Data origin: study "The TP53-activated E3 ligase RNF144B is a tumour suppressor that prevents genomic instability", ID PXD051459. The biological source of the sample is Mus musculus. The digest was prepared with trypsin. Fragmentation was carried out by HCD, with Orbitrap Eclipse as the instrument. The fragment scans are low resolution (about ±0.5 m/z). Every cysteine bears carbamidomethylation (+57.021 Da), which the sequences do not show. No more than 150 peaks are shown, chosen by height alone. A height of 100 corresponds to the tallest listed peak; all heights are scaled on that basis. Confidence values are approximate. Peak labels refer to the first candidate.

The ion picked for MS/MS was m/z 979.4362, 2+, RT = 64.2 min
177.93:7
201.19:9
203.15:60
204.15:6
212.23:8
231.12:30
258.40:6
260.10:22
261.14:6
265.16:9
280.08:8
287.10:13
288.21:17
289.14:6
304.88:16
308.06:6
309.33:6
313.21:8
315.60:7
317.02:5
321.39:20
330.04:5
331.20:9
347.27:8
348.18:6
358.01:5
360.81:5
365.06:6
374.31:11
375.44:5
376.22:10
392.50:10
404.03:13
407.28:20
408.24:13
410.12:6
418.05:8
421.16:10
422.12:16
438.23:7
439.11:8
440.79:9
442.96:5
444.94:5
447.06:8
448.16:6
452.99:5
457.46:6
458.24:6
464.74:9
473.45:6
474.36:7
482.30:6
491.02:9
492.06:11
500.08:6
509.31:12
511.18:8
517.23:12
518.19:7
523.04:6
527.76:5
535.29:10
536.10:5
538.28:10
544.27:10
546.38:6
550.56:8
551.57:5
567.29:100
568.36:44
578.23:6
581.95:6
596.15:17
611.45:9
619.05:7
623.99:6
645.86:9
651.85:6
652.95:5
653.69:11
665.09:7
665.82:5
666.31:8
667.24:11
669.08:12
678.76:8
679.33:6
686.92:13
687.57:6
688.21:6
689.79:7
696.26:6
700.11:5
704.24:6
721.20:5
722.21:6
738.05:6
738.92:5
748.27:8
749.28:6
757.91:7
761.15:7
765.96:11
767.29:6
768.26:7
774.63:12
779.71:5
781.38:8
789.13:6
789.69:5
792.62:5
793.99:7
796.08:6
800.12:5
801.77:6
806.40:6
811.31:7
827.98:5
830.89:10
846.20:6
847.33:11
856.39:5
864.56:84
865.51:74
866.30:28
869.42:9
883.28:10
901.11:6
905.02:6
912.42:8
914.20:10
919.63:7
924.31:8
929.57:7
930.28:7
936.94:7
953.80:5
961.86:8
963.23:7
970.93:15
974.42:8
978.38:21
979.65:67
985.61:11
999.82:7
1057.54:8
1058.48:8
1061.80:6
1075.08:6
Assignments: 407.28: y3 +FLK | 567.29: y4 +C | 666.31: y5 +V | 864.56: y7 +PT | 538.28: y9++ +PN | 914.20: y16++ | 231.12: b2 +MV | 288.21: b3 +G | 535.29: b5 +SC | 883.28: b8 +CTS | 1057.54: y9-H2O | 517.23: b5-H2O | 203.15: a2 | 347.27: a4 | 667.24: a6 | 768.26: a7 | 260.10: y2 or a3 | 568.36: y4 iso1
Top candidate: MVGSCCTSPNPTVCFLK
Match probability: 99%
Modifications: only the fixed ones
Calculated mass: 1956.8566 Da
Precursor mass error: +0.6 ppm
Matched intensity: 29%
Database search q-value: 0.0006
From protein: Vitamin D-binding protein (GC, Q3MHN5)
Protein's organism: Bos taurus
Measured neutral mass: 1956.858 Da
Order not shown by the fragments: S4-C5, C6-S8, P9-N10, P11-T12, F15-K17